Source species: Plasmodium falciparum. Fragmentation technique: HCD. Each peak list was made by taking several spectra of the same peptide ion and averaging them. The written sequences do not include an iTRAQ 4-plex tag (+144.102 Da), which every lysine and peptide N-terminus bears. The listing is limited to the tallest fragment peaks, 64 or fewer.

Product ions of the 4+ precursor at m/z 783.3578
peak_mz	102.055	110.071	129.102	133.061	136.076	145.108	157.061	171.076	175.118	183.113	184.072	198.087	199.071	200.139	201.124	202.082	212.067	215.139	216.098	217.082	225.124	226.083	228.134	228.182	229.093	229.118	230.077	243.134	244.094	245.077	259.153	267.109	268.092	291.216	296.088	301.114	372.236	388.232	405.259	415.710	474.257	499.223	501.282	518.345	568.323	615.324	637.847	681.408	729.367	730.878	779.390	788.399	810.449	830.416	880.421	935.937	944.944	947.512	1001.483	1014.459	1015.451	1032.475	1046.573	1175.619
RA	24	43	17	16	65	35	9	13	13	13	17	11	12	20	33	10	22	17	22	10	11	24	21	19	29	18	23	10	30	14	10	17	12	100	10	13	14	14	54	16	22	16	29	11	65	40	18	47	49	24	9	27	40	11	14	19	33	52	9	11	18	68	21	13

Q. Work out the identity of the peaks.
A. 291.216: y1, 405.259: y2, 568.323: y3, 681.408: y4, 810.449: y5, 947.512: y6, 474.257: y6^2, 1046.573: y7, 1175.619: y8, 637.847: y9^2, 730.878: y11^2, 372.236: b2, 501.282: b3, 615.324: b4, 729.367: b5, 830.416: b6, 1032.475: b8, 388.232: y2-NH3, 779.390: y12-NH3^2, 1014.459: b8-H2O, 1015.451: b8-NH3, 198.087: int. NT-H2O, 201.124: int. DI-CO, 202.082: int. DN-CO, 215.139: int. IE-CO, 216.098: int. NT, 225.124: int. IE-H2O, 226.083: int. NE-H2O, 229.093: int. NN, 229.118: int. DI, 230.077: int. DN, 243.134: int. IE, 244.094: int. NE, 267.109: int. HE, 301.114: int. NGE, 102.055: imm. E, 110.071: imm. H, 136.076: imm. Y, 145.108: whole tag

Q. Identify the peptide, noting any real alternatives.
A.
1. INENNTSDIES[Phospho]DNGEVEVHEIYNK	95%

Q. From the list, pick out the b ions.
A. b2, b3, b4, b5, b6 and b8.

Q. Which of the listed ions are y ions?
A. y1, y2, y3, y4, y5, y6, y7, y8, y9 and y11.

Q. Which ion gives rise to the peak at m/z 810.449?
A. What appears at m/z 810.449 is y5, namely the last 5 residues (EIYNK), charge 1+.